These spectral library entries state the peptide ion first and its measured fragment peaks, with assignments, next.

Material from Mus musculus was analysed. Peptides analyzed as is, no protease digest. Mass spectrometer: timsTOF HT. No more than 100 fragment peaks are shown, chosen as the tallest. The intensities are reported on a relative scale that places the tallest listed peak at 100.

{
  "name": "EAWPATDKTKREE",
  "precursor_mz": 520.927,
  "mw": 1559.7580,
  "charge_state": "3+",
  "peaks": [[341.159, 2], [369.156, 4, "b3-H2O+"], [385.175, 2, "int(PATD)"], [387.164, 1, "b3+"], [392.207, 19, "y10+++"], [392.221, 1], [395.725, 3, "y6++"], [433.205, 1, "y3+"], [439.228, 1], [448.558, 4], [449.759, 1], [454.234, 4, "y11+++"], [494.755, 1, "y8-H2O++"], [495.255, 2, "y8-NH3++"], [503.763, 8, "y8++"], [513.267, 2, "int(PATDK)"], [514.924, 10, "precursor-H2O+++"], [523.288, 1], [530.275, 1, "y9-H2O++"], [539.283, 13, "y9++"], [561.303, 2, "y4+"], [578.800, 5, "y10-H2O++"], [579.303, 5, "y10-H2O++ 13C"], [587.808, 100, "y10++"], [588.332, 1], [593.805, 1], [594.307, 3], [606.793, 3], [606.808, 1], [662.346, 5, "y5+"], [672.335, 4, "y11-NH3++"], [680.847, 11, "y11++"], [716.363, 3, "y12++"], [790.447, 3, "y6+"], [791.441, 2], [905.468, 2, "y7+"], [1006.517, 2, "y8+"]]
}
Confidence in the match: firm

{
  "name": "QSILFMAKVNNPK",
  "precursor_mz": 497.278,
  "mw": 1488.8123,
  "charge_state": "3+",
  "peaks": [[198.085, 4, "b2-H2O+"], [201.122, 4, "int(SI)"], [203.117, 6], [203.121, 4], [233.164, 20, "int(LF-CO)"], [244.166, 7, "y2+"], [245.092, 5], [251.122, 5, "int(FM-CO)"], [261.160, 14, "int(LF)"], [279.115, 5, "int(FM)"], [281.193, 4], [284.158, 7], [284.684, 6], [293.161, 4], [296.155, 7], [311.171, 16, "b3-H2O+"], [329.185, 9, "b3+"], [348.167, 4], [350.209, 16, "y6++"], [354.814, 4], [358.209, 6, "y3+"], [358.218, 6], [377.715, 5], [393.820, 6], [396.262, 5], [400.272, 4], [409.081, 4], [411.238, 4], [415.756, 4], [424.255, 58, "b4-H2O+"], [425.234, 12], [439.218, 5], [439.226, 4], [440.229, 5], [443.240, 5], [451.252, 53, "y8++"], [452.246, 5], [455.224, 13, "y4-NH3+"], [456.246, 8], [457.261, 10], [469.763, 4], [472.253, 36, "y4+"], [477.252, 7], [481.764, 4], [482.266, 4], [485.275, 4], [485.592, 8], [491.276, 19, "precursor-H2O+++"], [491.594, 5], [491.943, 7], [493.247, 5], [494.758, 4], [500.782, 13, "b9-H2O++"], [501.293, 4], [501.793, 4], [507.269, 6], [508.771, 4], [510.266, 5], [514.275, 5], [516.278, 5, "y9-NH3++"], [521.793, 7], [523.231, 4], [524.786, 53, "y9++"], [527.334, 5], [537.268, 4], [543.329, 10], [554.295, 6, "y5-NH3+"], [571.323, 100, "y5+"], [572.339, 7], [581.327, 27, "y10++"], [581.341, 4], [587.322, 5], [588.235, 5], [614.829, 5, "b11-H2O++"], [637.869, 6, "y11++"], [673.365, 5], [674.377, 4], [681.404, 4], [684.401, 5], [699.420, 42, "y6+"], [702.356, 5], [703.374, 9], [735.316, 4], [753.423, 12, "y7-NH3+"], [770.454, 76, "y7+"], [773.403, 8, "b7-H2O+"], [773.462, 4], [780.433, 4], [789.419, 4], [789.427, 5], [790.451, 4], [805.401, 7], [872.470, 3], [885.469, 7], [901.495, 40, "y8+"], [902.482, 7, "b8-NH3+"], [902.511, 6], [918.492, 5], [1048.547, 4], [1048.572, 4, "y9+"]]
}
Confidence in the match: firm

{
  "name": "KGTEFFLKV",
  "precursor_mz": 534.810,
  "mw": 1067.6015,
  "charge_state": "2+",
  "peaks": [[203.100, 6], [229.151, 9, "y2-NH3+"], [242.182, 4], [246.179, 13, "y2+"], [247.186, 8], [248.185, 3], [295.140, 15], [351.168, 4], [359.269, 3, "y3+"], [375.893, 6], [378.161, 3], [383.660, 4], [388.218, 4], [391.254, 5], [398.202, 7, "b4-H2O+"], [399.184, 4, "b4-NH3+"], [408.229, 6, "int(FFL)"], [412.255, 3], [426.203, 3], [429.251, 4], [435.192, 7, "int(GTEF)"], [439.458, 7], [451.273, 3], [452.158, 3], [461.754, 4, "y8-H2O++"], [467.258, 4, "b8-H2O++"], [467.271, 8], [476.760, 17], [485.277, 25], [485.294, 5], [491.249, 4], [498.298, 5], [501.238, 8], [504.147, 5], [504.657, 4], [506.338, 10, "y4+"], [511.806, 7], [513.255, 5], [516.784, 5], [517.303, 4], [518.260, 6], [526.248, 3], [526.297, 40, "precursor-NH3++"], [529.296, 10], [530.293, 6], [537.234, 4], [538.236, 4], [545.279, 19, "b5-H2O+"], [549.294, 3], [555.258, 3], [555.268, 3], [555.275, 3], [563.282, 44, "b5+"], [572.857, 4], [578.212, 4], [582.248, 5], [613.843, 4], [619.362, 4], [622.321, 3], [622.331, 3], [633.348, 4], [638.315, 4], [650.316, 5], [653.406, 4, "y5+"], [659.344, 3], [659.366, 4], [664.350, 6], [676.364, 4], [678.336, 12], [682.349, 7], [682.361, 9, "a6+"], [693.324, 3, "b6-NH3+"], [693.341, 10], [694.335, 5], [710.353, 69, "b6+"], [711.344, 6], [711.376, 5], [749.207, 3], [762.383, 3], [763.344, 4], [774.954, 4], [778.429, 7], [779.412, 6], [783.428, 4], [787.416, 9], [794.404, 5], [795.436, 27], [796.472, 4], [805.421, 12, "b7-H2O+"], [805.434, 5], [807.441, 4], [823.435, 100, "b7+"], [823.459, 3], [830.941, 4], [841.447, 6], [883.499, 4, "y7+"], [922.490, 4, "y8-H2O+"], [940.517, 28, "y8+"], [951.520, 11, "b8+"], [965.514, 3]]
}
Confidence in the match: firm